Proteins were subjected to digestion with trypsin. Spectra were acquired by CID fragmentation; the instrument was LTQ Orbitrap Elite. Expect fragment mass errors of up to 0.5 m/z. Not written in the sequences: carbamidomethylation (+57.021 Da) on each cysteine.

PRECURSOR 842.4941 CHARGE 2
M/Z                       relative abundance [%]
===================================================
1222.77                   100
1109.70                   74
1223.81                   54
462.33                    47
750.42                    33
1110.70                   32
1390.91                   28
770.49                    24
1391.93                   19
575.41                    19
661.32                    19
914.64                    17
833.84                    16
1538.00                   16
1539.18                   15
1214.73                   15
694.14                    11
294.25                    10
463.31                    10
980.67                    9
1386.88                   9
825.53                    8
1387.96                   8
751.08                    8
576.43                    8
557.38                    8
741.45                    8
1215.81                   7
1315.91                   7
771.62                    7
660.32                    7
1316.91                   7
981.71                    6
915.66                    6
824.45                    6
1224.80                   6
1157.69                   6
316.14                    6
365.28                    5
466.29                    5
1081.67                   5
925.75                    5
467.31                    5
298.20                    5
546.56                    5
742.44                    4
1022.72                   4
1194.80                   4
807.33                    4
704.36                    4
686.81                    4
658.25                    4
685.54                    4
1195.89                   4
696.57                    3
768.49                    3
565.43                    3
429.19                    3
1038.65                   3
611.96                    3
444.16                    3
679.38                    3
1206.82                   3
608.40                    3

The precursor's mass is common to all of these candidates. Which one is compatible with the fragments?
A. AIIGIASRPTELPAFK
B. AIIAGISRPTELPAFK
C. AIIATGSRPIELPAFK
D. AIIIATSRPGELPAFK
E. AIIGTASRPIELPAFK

C
Matched ions (b and y): 18 for A, 19 for B, 23 for C, 17 for D and 20 for E.

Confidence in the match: 99%
Explained peaks: 294.25 [y2] | 298.20 [b3] | 365.28 [y3] | 462.33 [y4] | 463.31 [y4+i] | 557.38 [y5-H2O] | 575.41 [y5] | 576.43 [y5+i] | 611.96 [b12(2+)] | 694.14 [y13(2+)] | 704.36 [y6] | 750.42 [y14(2+)] | 770.49 [b8] | 771.62 [b8+i] | 833.84 [prec-H2O(2+)] | 914.64 [y8] | 915.66 [y8+i] | 980.67 [b10] | 981.71 [b10+i] | 1081.67 [a11] | 1109.70 [b11] | 1110.70 [b11+i] | 1157.69 [y10] | 1194.80 [a12] | 1214.73 [y11] | 1215.81 [y11+i] | 1222.77 [b12] | 1223.81 [b12+i] | 1315.91 [y12] | 1316.91 [y12+i] | 1386.88 [y13] | 1387.96 [y13+i] | 1390.91 [b14] | 1391.93 [b14+i] | 1538.00 [b15] | 1539.18 [b15+i]